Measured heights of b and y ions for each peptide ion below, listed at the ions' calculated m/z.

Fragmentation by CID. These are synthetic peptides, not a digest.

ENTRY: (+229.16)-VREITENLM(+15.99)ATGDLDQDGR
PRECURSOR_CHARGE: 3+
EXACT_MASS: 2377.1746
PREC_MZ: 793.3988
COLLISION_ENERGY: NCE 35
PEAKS
232.140|200 <y2>, 475.226|400 <y4>,
479.282|267 <b6 2+>, 536.303|467 <b7 2+>,
590.253|133 <y5>, 592.845|867 <b8 2+>,
614.382|67 <b3>, 666.363|867 <b9 2+>,
701.882|333 <b10 2+>, 703.337|733 <y6>,
711.320|200 <y13 2+>, 727.466|133 <b4>,
752.406|400 <b11 2+>, 775.841|467 <y14 2+>,
780.916|133 <b12 2+>, 818.364|200 <y7>,
838.430|800 <b13 2+>, 875.385|667 <y8>,
894.972|133 <b14 2+>, 952.485|867 <b15 2+>,
957.557|133 <b6>, 976.433|533 <y9>,
1016.515|67 <b16 2+>, 1025.479|67 <y18 2+>,
1047.470|533 <y10>, 1071.600|267 <b7>,
1074.028|1000 <b17 2+>, 1102.539|133 <b18 2+>,
1184.684|133 <b8>, 1194.505|133 <y11>

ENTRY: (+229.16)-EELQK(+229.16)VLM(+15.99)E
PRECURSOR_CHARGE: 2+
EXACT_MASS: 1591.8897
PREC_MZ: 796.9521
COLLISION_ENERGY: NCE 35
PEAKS
295.096|30 <y2>, 359.213|140 <b1>,
408.180|30 <y3>, 488.255|150 <b2>,
496.786|20 <y6 2+>, 507.248|30 <y4>,
543.832|310 <b5 2+>, 553.328|20 <y7 2+>,
593.366|850 <b6 2+>, 601.339|170 <b3>,
617.849|20 <y8 2+>, 649.908|1000 <b7 2+>,
723.426|420 <b8 2+>, 729.398|170 <b4>,
864.506|70 <y5>, 992.565|60 <y6>,
1086.656|60 <b5>, 1105.649|110 <y7>,
1185.724|80 <b6>, 1234.691|120 <y8>,
1298.808|60 <b7>

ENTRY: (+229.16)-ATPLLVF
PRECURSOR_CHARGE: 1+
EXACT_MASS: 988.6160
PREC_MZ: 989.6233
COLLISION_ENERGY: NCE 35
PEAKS
301.207|40 <b1>, 402.255|220 <b2>,
588.376|30 <y5>, 612.392|330 <b4>,
689.423|20 <y6>, 725.476|960 <b5>,
824.544|1000 <b6>

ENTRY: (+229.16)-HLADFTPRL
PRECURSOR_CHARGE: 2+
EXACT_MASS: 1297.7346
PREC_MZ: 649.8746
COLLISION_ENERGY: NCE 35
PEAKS
367.229|140 <b1>, 385.256|40 <y3>,
480.313|110 <b2>, 486.303|30 <y4>,
506.277|10 <b7 2+>, 551.350|70 <b3>,
584.327|480 <b8 2+>, 633.372|960 <y5>,
666.377|1000 <b4>, 748.399|40 <y6>,
813.446|40 <b5>, 819.436|110 <y7>,
914.493|110 <b6>, 932.520|160 <y8>

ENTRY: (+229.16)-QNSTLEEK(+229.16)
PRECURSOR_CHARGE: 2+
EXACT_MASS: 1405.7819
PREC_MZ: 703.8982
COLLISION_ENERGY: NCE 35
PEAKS
358.229|240 <b1>, 374.226|80 <y4 2+>,
376.276|400 <y1>, 472.272|200 <b2>,
505.318|380 <y2>, 559.304|180 <b3>,
634.361|180 <y3>, 660.351|1000 <b4>,
747.445|80 <y4>, 773.435|80 <b5>,
848.493|140 <y5>, 902.478|320 <b6>,
935.525|120 <y6>, 1031.521|260 <b7>,
1049.568|340 <y7>

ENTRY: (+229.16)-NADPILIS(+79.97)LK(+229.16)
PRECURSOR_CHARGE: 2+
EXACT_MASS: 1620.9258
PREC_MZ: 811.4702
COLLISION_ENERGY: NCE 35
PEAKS
344.213|40 <b1>, 376.276|130 <y1>,
415.250|30 <b2>, 489.360|140 <y2>,
530.277|1000 <b3>, 627.330|10 <b4>,
656.358|80 <y3>, 740.414|80 <b5>,
769.442|40 <y4>, 853.498|60 <b6>,
882.526|30 <y5>, 966.582|90 <b7>,
995.610|270 <y6>, 1092.663|360 <y7>,
1133.581|10 <b8>, 1207.690|20 <y8>,
1246.665|20 <b9>, 1278.727|10 <y9>

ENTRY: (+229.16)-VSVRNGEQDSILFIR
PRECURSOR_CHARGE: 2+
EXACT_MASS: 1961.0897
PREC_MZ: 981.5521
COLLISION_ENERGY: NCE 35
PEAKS
416.271|56 <b2>, 435.271|28 <y3>,
548.355|56 <y4>, 607.820|111 <b9 2+>,
651.336|83 <b10 2+>, 671.440|56 <b4>,
724.386|56 <y12 2+>, 748.472|1000 <y6>,
764.420|167 <b12 2+>, 773.920|56 <y13 2+>,
785.483|28 <b5>, 817.436|56 <y14 2+>,
837.954|194 <b13 2+>, 863.499|56 <y7>,
894.496|83 <b14 2+>, 971.547|194 <b7>,
991.557|83 <y8>, 1099.606|83 <b8>,
1120.600|83 <y9>, 1177.621|83 <y10>,
1214.633|861 <b9>, 1291.664|111 <y11>,
1301.665|83 <b10>, 1414.749|28 <b11>,
1527.833|83 <b12>, 1674.901|28 <b13>,
1787.985|194 <b14>

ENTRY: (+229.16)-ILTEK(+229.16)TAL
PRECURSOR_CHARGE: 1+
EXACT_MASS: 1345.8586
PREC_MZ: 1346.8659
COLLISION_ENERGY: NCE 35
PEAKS
456.338|172 <b2>, 557.386|207 <b3>,
661.445|689 <y4>, 686.429|414 <b4>,
790.487|276 <y5>, 891.535|379 <y6>,
1004.619|655 <y7>, 1043.687|1000 <b5>,
1144.734|724 <b6>, 1215.771|552 <b7>

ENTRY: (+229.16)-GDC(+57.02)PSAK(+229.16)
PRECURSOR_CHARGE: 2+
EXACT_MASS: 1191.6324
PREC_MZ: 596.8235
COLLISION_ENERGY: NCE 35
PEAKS
287.192|60 <b1>, 316.202|10 <y4 2+>,
376.276|180 <y1>, 402.219|1000 <b2>,
447.313|90 <y2>, 453.731|20 <y6 2+>,
534.345|200 <y3>, 562.249|290 <b3>,
631.398|430 <y4>, 659.302|20 <b4>,
746.334|60 <b5>, 791.428|880 <y5>,
817.371|70 <b6>, 906.455|50 <y6>

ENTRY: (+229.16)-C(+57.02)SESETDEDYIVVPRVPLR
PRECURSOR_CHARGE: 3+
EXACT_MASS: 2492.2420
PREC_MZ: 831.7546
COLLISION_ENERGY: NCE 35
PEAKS
369.243|50 <y6 2+>, 385.256|50 <y3>,
390.201|40 <b1>, 418.777|20 <y7 2+>,
468.311|40 <y8 2+>, 477.233|40 <b2>,
484.324|30 <y4>, 524.853|30 <y9 2+>,
606.275|1000 <b3>, 640.425|10 <y5>,
663.898|150 <y11 2+>, 693.307|70 <b4>,
728.420|470 <y12 2+>, 737.478|120 <y6>,
785.933|40 <y13 2+>, 822.350|160 <b5>,
836.547|30 <y7>, 900.978|30 <y15 2+>,
923.398|60 <b6>, 935.615|70 <y8>,
944.494|170 <y16 2+>, 1005.470|60 <b15 2+>,
1009.015|10 <y17 2+>, 1038.425|280 <b7>,
1048.699|20 <y9>, 1052.531|140 <y18 2+>,
1055.004|40 <b16 2+>, 1103.530|30 <b17 2+>,
1160.072|160 <b18 2+>, 1167.467|120 <b8>,
1211.762|30 <y10>, 1282.494|380 <b9>,
1445.558|40 <b10>, 1558.642|10 <b11>,
1657.710|20 <b12>, 1756.778|20 <b13>

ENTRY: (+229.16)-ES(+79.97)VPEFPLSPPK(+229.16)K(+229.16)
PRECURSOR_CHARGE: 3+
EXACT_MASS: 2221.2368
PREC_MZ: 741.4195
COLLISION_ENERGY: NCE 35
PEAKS
359.213|100 <b1>, 367.270|10 <y2 2+>,
376.276|110 <y1>, 415.797|40 <y3 2+>,
464.323|670 <y4 2+>, 507.839|290 <y5 2+>,
526.211|90 <b2>, 564.381|40 <y6 2+>,
612.908|290 <y7 2+>, 625.280|90 <b3>,
686.442|190 <y8 2+>, 722.332|320 <b4>,
733.534|20 <y2>, 750.963|20 <y9 2+>,
799.490|1000 <y10 2+>, 830.586|110 <y3>,
849.024|500 <y11 2+>, 851.375|90 <b5>,
923.991|40 <b12 2+>, 927.639|460 <y4>,
932.523|30 <y12 2+>, 998.443|170 <b6>,
1014.671|100 <y5>, 1127.755|40 <y6>,
1208.580|30 <b8>, 1224.808|50 <y7>

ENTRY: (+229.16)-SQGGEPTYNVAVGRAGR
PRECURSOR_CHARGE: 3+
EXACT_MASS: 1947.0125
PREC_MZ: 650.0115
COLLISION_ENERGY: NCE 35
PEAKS
230.143|115 <y4 2+>, 232.140|11 <y2>,
258.654|23 <y5 2+>, 303.178|34 <y3>,
308.188|46 <y6 2+>, 317.202|69 <b1>,
343.706|69 <y7 2+>, 445.261|115 <b2>,
450.262|92 <y9 2+>, 459.279|138 <y4>,
502.282|172 <b3>, 516.300|368 <y5>,
531.794|92 <y10 2+>, 559.304|149 <b4>,
615.369|333 <y6>, 630.844|1000 <y12 2+>,
686.406|195 <y7>, 688.346|919 <b5>,
695.365|46 <y13 2+>, 723.876|46 <y14 2+>,
752.387|184 <y15 2+>, 785.474|103 <y8>,
816.416|161 <y16 2+>, 823.428|80 <b14 2+>,
858.947|80 <b15 2+>, 886.447|276 <b7>,
887.458|770 <b16 2+>, 899.517|80 <y9>,
1049.510|92 <b8>, 1062.580|23 <y10>,
1163.628|126 <y11>, 1333.659|34 <b11>,
1432.727|11 <b12>

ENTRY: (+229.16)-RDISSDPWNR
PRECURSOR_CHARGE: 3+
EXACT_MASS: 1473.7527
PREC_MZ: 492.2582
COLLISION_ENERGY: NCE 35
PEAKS
251.153|40 <b2 2+>, 286.651|10 <y4 2+>,
452.240|1000 <b6 2+>, 475.241|10 <y3>,
501.298|10 <b2>, 572.294|420 <y4>,
593.806|10 <b8 2+>, 650.828|30 <b9 2+>

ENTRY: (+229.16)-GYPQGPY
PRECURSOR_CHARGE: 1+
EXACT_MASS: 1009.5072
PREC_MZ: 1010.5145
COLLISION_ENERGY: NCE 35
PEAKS
287.192|60 <b1>, 336.155|50 <y3>,
450.255|1000 <b2>, 464.214|20 <y4>,
547.308|70 <b3>, 561.267|560 <y5>,
675.366|810 <b4>, 724.330|230 <y6>,
732.388|890 <b5>, 829.441|360 <b6>